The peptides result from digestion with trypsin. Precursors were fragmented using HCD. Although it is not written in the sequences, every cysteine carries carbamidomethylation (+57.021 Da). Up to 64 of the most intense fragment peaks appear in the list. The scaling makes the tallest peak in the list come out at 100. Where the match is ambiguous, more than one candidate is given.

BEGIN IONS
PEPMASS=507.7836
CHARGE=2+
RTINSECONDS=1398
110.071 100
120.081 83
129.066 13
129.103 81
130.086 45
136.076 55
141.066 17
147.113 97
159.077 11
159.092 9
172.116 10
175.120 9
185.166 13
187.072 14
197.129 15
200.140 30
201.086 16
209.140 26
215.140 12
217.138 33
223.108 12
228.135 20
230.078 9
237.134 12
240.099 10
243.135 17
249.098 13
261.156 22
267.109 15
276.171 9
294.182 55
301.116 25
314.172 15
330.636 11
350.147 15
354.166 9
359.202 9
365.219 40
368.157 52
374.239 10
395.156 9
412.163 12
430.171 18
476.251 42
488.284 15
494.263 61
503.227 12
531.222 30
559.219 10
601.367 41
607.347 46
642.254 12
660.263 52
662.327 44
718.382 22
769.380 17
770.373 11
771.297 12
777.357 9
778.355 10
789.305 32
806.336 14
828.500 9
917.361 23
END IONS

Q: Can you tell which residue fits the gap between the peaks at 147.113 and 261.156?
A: The gap equals 114.043 and corresponds to asparagine (N), which has a residue mass of 114.043.

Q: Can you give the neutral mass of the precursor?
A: A neutral mass of 1013.553 Da follows from (m/z − 1.00728) × 2.

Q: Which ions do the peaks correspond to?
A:
mz,ion
147.113,y1
261.156,y2
374.239,y3
488.284,y4
601.367,y5
828.500,y7
187.072,b2
301.116,b3
129.103,y1-H2O
130.086,y1-NH3
159.077,a2

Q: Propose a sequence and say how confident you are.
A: ADNIININK
Est. probability: 0.99
Lower-ranked matches: -
Likely also present: TEHYEEQIEAFK (3+), giving y2 294.182, y3 365.219, b3 368.157, y4 494.263, b4 531.222, y5 607.347, b5 660.263, b6 789.305, b7 917.361